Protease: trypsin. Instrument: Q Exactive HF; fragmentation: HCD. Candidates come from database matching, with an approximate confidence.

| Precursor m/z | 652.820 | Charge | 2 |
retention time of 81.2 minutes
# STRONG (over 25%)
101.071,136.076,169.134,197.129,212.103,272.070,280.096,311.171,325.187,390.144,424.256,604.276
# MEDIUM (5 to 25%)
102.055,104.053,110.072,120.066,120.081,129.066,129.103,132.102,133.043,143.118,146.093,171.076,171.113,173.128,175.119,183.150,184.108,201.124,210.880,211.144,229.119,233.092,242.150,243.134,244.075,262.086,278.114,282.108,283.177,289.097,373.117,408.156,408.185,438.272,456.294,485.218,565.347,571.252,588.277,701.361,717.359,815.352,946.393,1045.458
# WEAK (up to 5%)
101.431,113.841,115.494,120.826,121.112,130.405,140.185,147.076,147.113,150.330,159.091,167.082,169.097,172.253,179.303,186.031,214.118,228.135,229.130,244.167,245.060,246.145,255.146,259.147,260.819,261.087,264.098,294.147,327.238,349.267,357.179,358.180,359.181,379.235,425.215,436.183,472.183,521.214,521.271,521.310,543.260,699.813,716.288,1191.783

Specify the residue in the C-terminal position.
Threonine [T].

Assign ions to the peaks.
  311.171 internal PNV
  325.187 internal PVQ
  604.276 y5
  136.076 immonium Y
  390.144 y3-H2O
  280.096 y2
  101.071 immonium Q
  424.256 internal PNVL
  133.043 immonium C(cam)
  278.114 b2
  717.359 y6
  408.156 y3
  571.252 b5-NH3
  588.277 b5
  262.086 y2-H2O
  102.055 y1-H2O
  485.218 internal PVQC[+57.0215]
  438.272 internal LPVQ
  701.361 b6
  120.066 y1
  472.183 b4-NH3
  261.087 b2-NH3
  521.310 internal PNVLP
  425.215 internal NPNV

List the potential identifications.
{"YNPNVLPVQC[+57.0215]T": 0.99}

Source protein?
Sodium/potassium-transporting ATPase subunit beta-1 (ATP1B1, P05026), residues 204 to 214.